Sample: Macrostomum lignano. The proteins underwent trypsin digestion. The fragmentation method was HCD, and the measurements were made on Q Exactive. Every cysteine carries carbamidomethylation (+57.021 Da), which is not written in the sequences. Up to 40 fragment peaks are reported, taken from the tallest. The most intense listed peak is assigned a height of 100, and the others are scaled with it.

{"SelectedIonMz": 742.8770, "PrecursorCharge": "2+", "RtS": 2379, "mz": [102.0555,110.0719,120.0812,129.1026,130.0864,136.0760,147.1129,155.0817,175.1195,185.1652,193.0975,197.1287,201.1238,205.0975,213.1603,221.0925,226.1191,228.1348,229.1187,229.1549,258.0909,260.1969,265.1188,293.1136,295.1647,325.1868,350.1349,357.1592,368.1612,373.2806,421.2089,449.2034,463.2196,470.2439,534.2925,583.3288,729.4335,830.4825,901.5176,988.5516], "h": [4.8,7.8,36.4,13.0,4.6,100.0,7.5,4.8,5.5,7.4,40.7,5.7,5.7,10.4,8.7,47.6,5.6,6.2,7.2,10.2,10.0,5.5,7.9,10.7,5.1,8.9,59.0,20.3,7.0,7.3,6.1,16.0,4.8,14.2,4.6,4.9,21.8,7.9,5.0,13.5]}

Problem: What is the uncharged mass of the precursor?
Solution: 1483.739 Da = 2 × (m/z − 1.00728).

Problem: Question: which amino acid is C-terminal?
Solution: Lysine, K.

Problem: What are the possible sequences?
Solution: FGYESATPCVIIK 99%

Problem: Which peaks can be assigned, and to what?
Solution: immonium Y 136.0760, int. GYE 350.1349, immonium F 120.0812, y6 729.4335, int. PCV 357.1592, int. PCVI 470.2439, y9 988.5516, y1-H2O 129.1026, b2 205.0975, y7 830.4825, y1 147.1129, y3 373.2806, b3 368.1612, y2 260.1969, y8 901.5176, int. PCVII 583.3288, immonium E 102.0555, y1-NH3 130.0864

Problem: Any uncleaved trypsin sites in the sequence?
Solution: None were missed.

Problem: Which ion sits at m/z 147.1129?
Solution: m/z 147.1129 is y1: the last residue (K), charge 1+.

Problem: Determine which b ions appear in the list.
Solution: b2 and b3.